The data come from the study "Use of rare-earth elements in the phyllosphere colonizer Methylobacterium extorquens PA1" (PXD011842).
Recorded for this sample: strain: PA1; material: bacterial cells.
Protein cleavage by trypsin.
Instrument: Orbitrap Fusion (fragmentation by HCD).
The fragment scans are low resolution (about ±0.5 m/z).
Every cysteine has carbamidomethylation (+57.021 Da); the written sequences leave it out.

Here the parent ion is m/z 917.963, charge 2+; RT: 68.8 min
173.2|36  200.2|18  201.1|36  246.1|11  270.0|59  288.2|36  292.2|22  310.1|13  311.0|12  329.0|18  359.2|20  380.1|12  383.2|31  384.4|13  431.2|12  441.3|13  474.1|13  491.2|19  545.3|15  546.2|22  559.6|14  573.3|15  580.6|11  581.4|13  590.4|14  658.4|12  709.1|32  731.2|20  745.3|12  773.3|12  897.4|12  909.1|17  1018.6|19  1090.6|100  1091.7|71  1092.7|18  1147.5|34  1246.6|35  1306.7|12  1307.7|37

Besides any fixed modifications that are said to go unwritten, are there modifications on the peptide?
None to report.

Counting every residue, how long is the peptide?
17 residues in total.

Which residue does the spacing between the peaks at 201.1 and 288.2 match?
Here the gap is 87.1, a match for serine (S) with its residue mass of 87.0.

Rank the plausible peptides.
TVSIQSEPFDTAAEIAR
Match probability: 0.99
Other possibilities: none found

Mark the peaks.
246.1 → y2
359.2 → y3
1090.6 → y10
1306.7 → y12
201.1 → b2
288.2 → b3
745.3 → b7
383.2 → b4-18
173.2 → a2
909.1 → precursor-18^2
1091.7 → y10+i

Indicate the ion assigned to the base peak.
m/z 1090.6 = y10; the last 10 residues (PFDTAAEIAR), charge 1+.

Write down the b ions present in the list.
b2, b3 and b7.

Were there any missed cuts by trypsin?
No site was missed.

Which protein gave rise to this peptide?
Molybdopterin synthase catalytic subunit (moaE, A0A1P8QWI6), residues 2 to 18; the same sequence is also encoded elsewhere (other genes: 1).